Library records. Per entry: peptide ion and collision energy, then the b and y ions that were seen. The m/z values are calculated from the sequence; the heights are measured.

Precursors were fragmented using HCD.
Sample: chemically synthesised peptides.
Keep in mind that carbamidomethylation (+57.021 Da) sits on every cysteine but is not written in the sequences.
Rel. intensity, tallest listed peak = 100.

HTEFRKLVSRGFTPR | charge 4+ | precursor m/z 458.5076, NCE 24
175.119 3 y(1)
239.114 8 b(2)
336.167 6 b(5)^2
368.156 12 b(3)
418.907 4 b(10)^3
439.602 1 y(11)^3
460.259 2 y(8)^2
488.625 73 y(12)^3
506.290 1 b(8)^2
516.801 1 y(9)^2
520.620 4 b(13)^3
531.639 27 y(13)^3
552.970 2 b(14)^3
565.321 100 y(14)^3
577.309 3 y(5)
580.849 8 y(10)^2

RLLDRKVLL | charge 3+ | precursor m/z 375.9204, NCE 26
132.102 50 y(1)
245.186 10 y(2)
270.192 2 b(2)
314.729 12 y(5)^2
327.706 4 b(5)^2
391.753 33 b(6)^2
441.288 54 b(7)^2
497.830 100 b(8)^2
654.405 3 b(5)

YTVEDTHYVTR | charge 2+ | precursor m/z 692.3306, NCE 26
175.119 35 y(1)
265.118 36 b(2)
510.741 27 y(8)^2
560.275 82 y(9)^2
610.799 75 y(10)^2
776.405 38 y(6)
891.432 54 y(7)
1020.474 100 y(8)
1119.543 68 y(9)

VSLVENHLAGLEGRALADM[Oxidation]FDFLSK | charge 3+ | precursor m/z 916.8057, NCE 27
147.113 28 y(1)
187.108 17 b(2)
234.145 52 y(2)
300.192 26 b(3)
347.229 13 y(3)
399.260 23 b(4)
482.267 9 b(9)^2
494.297 47 y(4)
528.303 14 b(5)
642.346 9 b(6)
743.872 32 y(13)^2
779.405 36 b(7)
808.393 14 y(14)^2
830.462 27 b(16)^2
865.981 13 b(17)^2
892.489 35 b(8)
893.446 25 y(16)^2
903.428 19 y(7)
923.495 37 b(18)^2
928.964 70 y(17)^2
963.526 23 b(9)
985.506 58 y(18)^2
1054.036 44 y(19)^2
1111.057 92 y(20)^2
1128.060 58 b(21)^2
1175.578 100 y(21)^2
1201.594 42 b(22)^2
1202.576 16 y(10)
1225.113 28 y(22)^2
1258.136 27 b(23)^2
1262.674 18 b(12)
1281.655 20 y(23)^2

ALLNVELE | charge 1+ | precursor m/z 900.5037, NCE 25
148.060 2 y(1)
185.128 9 b(2)
261.145 6 y(2)
298.213 13 b(3)
390.187 8 y(3)
412.255 45 b(4)
489.255 9 y(4)
511.324 89 b(5)
603.298 13 y(5)
640.366 100 b(6)
716.383 12 y(6)
753.451 53 b(7)

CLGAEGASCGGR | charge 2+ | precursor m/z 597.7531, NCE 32
175.119 3 y(1)
232.140 2 y(2)
274.122 23 b(2)
289.162 3 y(3)
331.143 28 b(3)
402.181 6 b(4)
449.193 4 y(4)
531.223 3 b(5)
536.225 13 y(5)
607.262 9 y(6)
664.283 40 y(7)
793.326 33 y(8)
864.363 15 y(9)
921.384 100 y(10)
1034.468 8 y(11)

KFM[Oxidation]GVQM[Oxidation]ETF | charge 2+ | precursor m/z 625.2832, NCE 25
166.086 47 y(1)
267.134 75 y(2)
276.171 7 b(2)
354.181 7 b(6)^2
396.177 5 y(3)
423.206 26 b(3)
427.699 31 b(7)^2
480.228 4 b(4)
492.220 41 b(8)^2
542.744 100 b(9)^2
579.296 62 b(5)
671.271 18 y(5)
707.354 54 b(6)
827.360 5 y(7)
854.390 32 b(7)
974.396 4 y(8)
983.432 80 b(8)
1084.480 34 b(9)

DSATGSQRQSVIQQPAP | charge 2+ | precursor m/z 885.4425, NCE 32
116.071 51 y(1)
187.108 33 y(2)
203.066 4 b(2)
274.103 4 b(3)
284.160 100 y(3)
375.151 8 b(4)
412.219 10 y(4)
432.173 2 b(5)
509.731 8 b(10)^2
540.278 2 y(5)
559.265 7 b(11)^2
615.807 5 b(12)^2
679.837 5 b(13)^2
743.866 10 b(14)^2
792.392 5 b(15)^2
803.364 7 b(8)
931.423 5 b(9)
1018.455 8 b(10)
1117.523 34 b(11)
1123.622 2 y(10)
1230.607 32 b(12)
1358.666 22 b(13)
1486.724 17 b(14)